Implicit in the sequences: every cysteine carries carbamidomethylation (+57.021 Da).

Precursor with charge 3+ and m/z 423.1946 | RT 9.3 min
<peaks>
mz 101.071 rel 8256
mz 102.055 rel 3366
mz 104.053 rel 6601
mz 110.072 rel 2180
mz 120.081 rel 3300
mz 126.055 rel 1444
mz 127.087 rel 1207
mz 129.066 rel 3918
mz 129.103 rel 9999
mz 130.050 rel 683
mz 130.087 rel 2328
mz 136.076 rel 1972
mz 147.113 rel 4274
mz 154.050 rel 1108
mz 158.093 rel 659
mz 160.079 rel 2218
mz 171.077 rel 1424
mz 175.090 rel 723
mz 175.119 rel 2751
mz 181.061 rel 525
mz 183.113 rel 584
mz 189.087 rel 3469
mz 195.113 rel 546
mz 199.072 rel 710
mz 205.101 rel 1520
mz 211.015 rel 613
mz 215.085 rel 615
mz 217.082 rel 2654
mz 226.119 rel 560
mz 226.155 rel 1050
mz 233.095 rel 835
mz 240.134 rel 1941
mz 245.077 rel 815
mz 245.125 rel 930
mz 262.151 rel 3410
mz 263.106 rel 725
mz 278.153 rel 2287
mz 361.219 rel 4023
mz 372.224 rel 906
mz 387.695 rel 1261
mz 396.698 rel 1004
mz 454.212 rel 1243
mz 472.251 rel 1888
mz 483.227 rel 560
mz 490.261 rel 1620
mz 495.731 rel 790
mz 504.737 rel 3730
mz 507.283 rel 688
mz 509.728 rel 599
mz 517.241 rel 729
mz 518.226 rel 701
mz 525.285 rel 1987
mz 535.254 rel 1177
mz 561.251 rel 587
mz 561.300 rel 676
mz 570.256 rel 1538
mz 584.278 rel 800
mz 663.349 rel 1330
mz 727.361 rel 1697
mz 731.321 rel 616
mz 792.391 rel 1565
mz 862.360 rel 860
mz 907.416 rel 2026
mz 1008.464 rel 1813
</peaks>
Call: GAMTDEKQEMK (prob. 0.99)
Molecular formula: C50H86N14O20S2
Calculated monoisotopic mass: 1266.5584 Da
Precursor mass error: +2.8 ppm
Matched intensity: 51%
Cleavages seen: 8 of 10
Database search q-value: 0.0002
Protein match: Dynactin subunit 2-B-like (LOC116301145, A0A6P8IH23)
Protein positions: 123-133
Neutral mass: 1266.562 Da
What each peak is:
- a(2), 101.071
- Imm-E, 102.055
- Imm-M, 104.053
- b(2), 129.066
- y(1)-18, 129.103
- y(1)-17, 130.087
- y(1), 147.113
- y(2), 278.153
- y(6)-18^2, 387.695
- y(6)^2, 396.698
- y(7)^2, 454.212
- y(8)-18^2, 495.731
- y(8)^2, 504.737
- y(4)-18, 517.241
- y(4)-17, 518.226
- y(4), 535.254
- y(9)-18^2, 561.251
- y(9)^2, 570.256
- y(5), 663.349
- y(6), 792.391
- y(7), 907.416
- y(8), 1008.464

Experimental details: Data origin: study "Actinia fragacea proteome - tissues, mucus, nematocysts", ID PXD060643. The material is from Actinia fragacea. The sample: extract: SDT buffer protein extract, trypsin digest. Digestion protease: trypsin. MS2 spectra: HCD, acquired on Q Exactive HF.